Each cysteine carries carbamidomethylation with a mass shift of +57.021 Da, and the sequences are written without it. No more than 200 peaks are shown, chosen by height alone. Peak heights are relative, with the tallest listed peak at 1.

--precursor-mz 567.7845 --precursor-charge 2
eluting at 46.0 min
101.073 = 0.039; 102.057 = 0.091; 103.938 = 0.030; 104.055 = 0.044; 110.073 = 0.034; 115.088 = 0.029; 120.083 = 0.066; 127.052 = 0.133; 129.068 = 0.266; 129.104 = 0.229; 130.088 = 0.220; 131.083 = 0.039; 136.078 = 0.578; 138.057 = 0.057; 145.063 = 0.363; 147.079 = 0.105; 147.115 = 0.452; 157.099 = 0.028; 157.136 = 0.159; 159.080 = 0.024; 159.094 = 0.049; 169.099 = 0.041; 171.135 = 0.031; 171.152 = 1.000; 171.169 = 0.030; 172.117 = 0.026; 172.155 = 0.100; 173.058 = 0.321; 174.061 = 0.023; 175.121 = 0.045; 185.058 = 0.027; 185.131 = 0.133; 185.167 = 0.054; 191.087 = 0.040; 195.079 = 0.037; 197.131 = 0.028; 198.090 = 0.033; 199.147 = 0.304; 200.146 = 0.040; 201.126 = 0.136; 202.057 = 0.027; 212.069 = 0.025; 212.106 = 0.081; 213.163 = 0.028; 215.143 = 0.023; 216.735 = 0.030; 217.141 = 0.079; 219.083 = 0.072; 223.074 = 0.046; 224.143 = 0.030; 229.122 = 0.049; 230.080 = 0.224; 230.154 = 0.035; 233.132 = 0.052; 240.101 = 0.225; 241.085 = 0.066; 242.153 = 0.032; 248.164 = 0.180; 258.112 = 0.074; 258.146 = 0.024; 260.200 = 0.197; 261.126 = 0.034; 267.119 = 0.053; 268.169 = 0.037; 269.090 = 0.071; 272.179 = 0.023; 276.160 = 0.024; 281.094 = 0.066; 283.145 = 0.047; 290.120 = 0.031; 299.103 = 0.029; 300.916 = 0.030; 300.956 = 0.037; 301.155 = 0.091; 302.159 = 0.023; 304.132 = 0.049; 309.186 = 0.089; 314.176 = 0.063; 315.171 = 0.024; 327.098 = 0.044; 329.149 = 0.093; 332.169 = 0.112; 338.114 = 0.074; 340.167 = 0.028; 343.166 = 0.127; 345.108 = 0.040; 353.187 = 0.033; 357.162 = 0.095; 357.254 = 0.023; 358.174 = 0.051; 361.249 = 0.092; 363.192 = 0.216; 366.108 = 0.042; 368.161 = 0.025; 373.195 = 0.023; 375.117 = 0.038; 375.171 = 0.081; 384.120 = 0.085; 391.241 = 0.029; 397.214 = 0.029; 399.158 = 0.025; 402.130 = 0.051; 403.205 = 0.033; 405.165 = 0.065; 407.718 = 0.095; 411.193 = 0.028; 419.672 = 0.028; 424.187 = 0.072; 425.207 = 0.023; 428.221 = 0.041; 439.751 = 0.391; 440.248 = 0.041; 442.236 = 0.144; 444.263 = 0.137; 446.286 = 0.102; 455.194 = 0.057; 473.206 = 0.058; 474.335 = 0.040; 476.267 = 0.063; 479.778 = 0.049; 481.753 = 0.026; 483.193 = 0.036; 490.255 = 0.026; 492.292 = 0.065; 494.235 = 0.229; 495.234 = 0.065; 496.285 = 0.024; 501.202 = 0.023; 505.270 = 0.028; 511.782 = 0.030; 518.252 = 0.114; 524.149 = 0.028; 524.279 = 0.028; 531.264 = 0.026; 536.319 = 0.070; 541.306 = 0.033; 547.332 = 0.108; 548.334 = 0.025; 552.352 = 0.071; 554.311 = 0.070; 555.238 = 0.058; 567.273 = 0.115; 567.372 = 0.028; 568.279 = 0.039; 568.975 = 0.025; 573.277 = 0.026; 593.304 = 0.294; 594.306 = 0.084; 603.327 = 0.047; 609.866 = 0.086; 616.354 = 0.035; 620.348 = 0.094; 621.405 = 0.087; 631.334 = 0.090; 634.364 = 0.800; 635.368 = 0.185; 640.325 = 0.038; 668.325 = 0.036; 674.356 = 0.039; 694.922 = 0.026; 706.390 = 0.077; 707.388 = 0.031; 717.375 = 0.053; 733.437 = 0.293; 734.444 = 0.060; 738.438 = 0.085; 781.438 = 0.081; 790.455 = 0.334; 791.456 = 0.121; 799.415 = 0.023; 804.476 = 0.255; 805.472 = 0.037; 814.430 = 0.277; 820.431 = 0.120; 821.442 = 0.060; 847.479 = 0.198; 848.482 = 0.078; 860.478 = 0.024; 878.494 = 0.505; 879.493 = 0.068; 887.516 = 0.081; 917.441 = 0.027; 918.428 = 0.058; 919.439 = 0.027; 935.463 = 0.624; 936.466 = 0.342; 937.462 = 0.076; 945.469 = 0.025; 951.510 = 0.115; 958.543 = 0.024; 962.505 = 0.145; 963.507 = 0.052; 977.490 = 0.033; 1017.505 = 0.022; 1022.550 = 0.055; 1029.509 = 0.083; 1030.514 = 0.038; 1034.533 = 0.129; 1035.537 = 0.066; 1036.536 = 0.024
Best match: DGN[Deamidated]GGVSTWIK (confidence 99%)
Chemical formula: C49H75N13O18 | Monoisotopic mass: 1133.5353 Da | Share of listed intensity explained: 28% | Neutral mass: 1133.554 Da
Peak annotations: y1-18 (129.104) | y1-17 (130.088) | a2 (145.063) | y1 (147.115) | W immonium (159.094) | b2 (173.058) | b2 isotope (174.061) | GN[Deamidated]G internal (230.080) | y2 (260.200) | GGVS internal (301.155) | GGVS internal isotope (302.159) | b4-18 (327.098) | N[Deamidated]GGV internal (329.149) | b4 (345.108) | STW-18 internal (357.162) | STW internal (375.171) | b5-18 (384.120) | b5 (402.130) | y3 (446.286) | a6 (473.206) | y9^2+ (481.753) | b6-18 (483.193) | b6 (501.202) | y4 (547.332) | y4 isotope (548.334) | y5-18 (616.354) | y5 (634.364) | y5 isotope (635.368) | y6 (733.437) | y6 isotope (734.444) | y7 (790.455) | y7 isotope (791.456) | y8 (847.479) | y8 isotope (848.482) | y9 (962.505) | y9 isotope (963.507)

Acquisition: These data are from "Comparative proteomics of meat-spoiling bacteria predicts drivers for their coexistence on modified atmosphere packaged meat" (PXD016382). Recorded for this sample: material: bacterial cells; medium: meat simulation medium; time: exponential growth phase. Protein cleavage by trypsin. Note that the data were acquired on Q Exactive HF-X with HCD fragmentation.